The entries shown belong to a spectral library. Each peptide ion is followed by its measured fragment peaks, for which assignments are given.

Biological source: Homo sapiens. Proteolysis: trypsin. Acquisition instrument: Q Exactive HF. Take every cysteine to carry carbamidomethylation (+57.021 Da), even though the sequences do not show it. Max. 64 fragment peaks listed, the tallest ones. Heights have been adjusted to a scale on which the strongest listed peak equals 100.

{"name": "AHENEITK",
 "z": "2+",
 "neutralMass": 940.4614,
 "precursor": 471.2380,
 "msms": [[102.056, 6, "imm. E"], [110.072, 46, "imm. H"], [129.103, 50, "y1-H2O"], [130.086, 42, "y1-NH3"], [136.087, 17], [147.113, 47, "y1"], [164.082, 5], [166.061, 24], [175.120, 3], [181.109, 38, "a2"], [192.077, 43], [209.104, 100, "b2"], [212.139, 2], [215.140, 2, "internal-IT"], [226.082, 6, "internal-EN-H2O"], [230.150, 14, "y2-H2O"], [231.134, 2, "y2-NH3"], [239.115, 2, "internal-HE-CO"], [244.093, 13, "internal-EN"], [248.161, 51, "y2"], [267.108, 9, "internal-HE"], [320.135, 5, "b3-H2O"], [327.130, 3], [338.097, 6], [338.146, 22, "b3"], [355.126, 13, "internal-ENE-H2O"], [357.177, 5, "internal-NEI"], [361.245, 9, "y3"], [362.668, 2], [363.142, 2, "internal-HEN-H2O"], [373.135, 25, "internal-ENE"], [381.152, 2, "internal-HEN"], [417.706, 2], [423.189, 2], [426.715, 2, "y7-H2O^2+"], [427.209, 2, "y7-NH3^2+"], [435.720, 69, "y7^2+"], [441.200, 2], [452.187, 11, "b4"], [453.720, 3], [462.233, 3, "prec-H2O^2+"], [468.209, 2], [482.201, 2], [486.220, 5, "internal-ENEI"], [490.284, 2, "y4"], [510.194, 19, "internal-HENE"], [538.190, 2], [546.195, 2], [553.237, 7, "a5"], [563.223, 5, "b5-H2O"], [564.202, 3, "b5-NH3"], [569.255, 5], [581.232, 46, "b5"], [595.284, 5], [604.330, 14, "y5"], [623.275, 8], [666.316, 2, "a6"], [694.317, 9, "b6"], [706.312, 3], [715.362, 11, "y6-H2O"], [724.329, 2], [733.372, 48, "y6"], [777.355, 2, "b7-H2O"], [870.427, 2, "y7"]]}
Assignment confidence: 0.99

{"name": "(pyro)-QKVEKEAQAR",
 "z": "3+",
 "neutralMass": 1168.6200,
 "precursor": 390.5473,
 "msms": [[102.055, 5, "imm. E"], [104.053, 21], [110.072, 13], [120.081, 22], [129.102, 100], [130.087, 20], [147.113, 29], [156.116, 5], [159.092, 11], [159.113, 6], [161.002, 45], [170.061, 9], [175.119, 36, "y1"], [183.076, 5], [204.134, 39], [216.782, 5], [218.978, 27], [222.125, 6, "b2-H2O"], [223.108, 6, "b2-NH3"], [236.985, 20], [240.134, 27, "b2"], [246.157, 12, "y2"], [252.964, 10], [283.141, 6], [285.670, 6], [304.162, 24], [311.974, 8], [312.966, 10], [345.193, 7], [351.698, 8, "y6^2+"], [373.188, 11], [374.217, 8, "y3"], [412.229, 8], [445.252, 24, "y4"], [476.228, 21], [574.295, 23, "y5"], [584.279, 21], [648.281, 9], [662.302, 5], [689.620, 6], [865.638, 6]]}
Assignment confidence: 0.99

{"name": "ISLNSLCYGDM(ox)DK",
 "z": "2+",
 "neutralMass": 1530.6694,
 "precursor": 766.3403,
 "msms": [[104.053, 15, "imm. M"], [110.072, 20], [120.081, 17], [129.102, 23, "y1-H2O"], [136.076, 25, "imm. Y"], [147.113, 19, "y1"], [159.114, 17], [173.128, 100, "a2"], [183.113, 24, "b2-H2O"], [201.123, 84, "b2"], [212.944, 13], [228.134, 22, "internal-LN"], [296.197, 16, "b3-H2O"], [306.022, 28], [315.165, 19, "internal-SLN"], [383.229, 28], [384.190, 16], [409.175, 29, "y3"], [581.224, 76, "y5"], [600.741, 16, "y10-H2O^2+"], [624.300, 15], [635.252, 13], [680.289, 24, "y6-CH4SO"], [744.289, 65, "y6"], [840.314, 83, "y7-CH4SO"], [904.312, 73, "y7"], [953.401, 30, "y8-CH4SO"], [1017.409, 26, "y8"], [1040.434, 17, "y9-CH4SO"], [1104.440, 48, "y9"], [1154.465, 25], [1218.472, 25, "y10"], [1289.527, 18]]}
Assignment confidence: 0.99

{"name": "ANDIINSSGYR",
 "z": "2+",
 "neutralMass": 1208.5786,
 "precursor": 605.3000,
 "msms": [[102.056, 4], [110.072, 5], [112.087, 3, "imm. R-NH3"], [120.081, 32], [129.092, 5], [129.102, 100], [130.086, 4], [134.617, 3], [136.076, 17, "imm. Y"], [137.029, 2], [141.066, 3], [147.113, 4], [158.092, 3, "a2"], [169.060, 9, "b2-NH3"], [175.119, 5, "y1"], [183.112, 2], [185.165, 6], [186.087, 23, "b2"], [201.123, 13, "internal-DI-CO"], [208.339, 4], [211.144, 2], [211.249, 3], [229.118, 9, "internal-DI"], [230.077, 5, "internal-ND"], [245.077, 3], [251.101, 4], [276.170, 3], [284.088, 10, "b3-NH3"], [301.115, 57, "b3"], [339.197, 2], [351.165, 3], [369.176, 11], [373.186, 3], [386.202, 4], [482.241, 3, "y4"], [509.293, 4], [538.246, 3], [569.264, 10, "y5"], [666.284, 5, "y6-NH3"], [683.312, 38, "y6"], [706.299, 3], [779.368, 3, "y7-NH3"], [796.397, 60, "y7"], [799.422, 10], [909.480, 10, "y8"], [933.428, 3], [934.436, 3], [996.456, 5], [996.724, 3], [1024.490, 13]]}
Assignment confidence: 0.90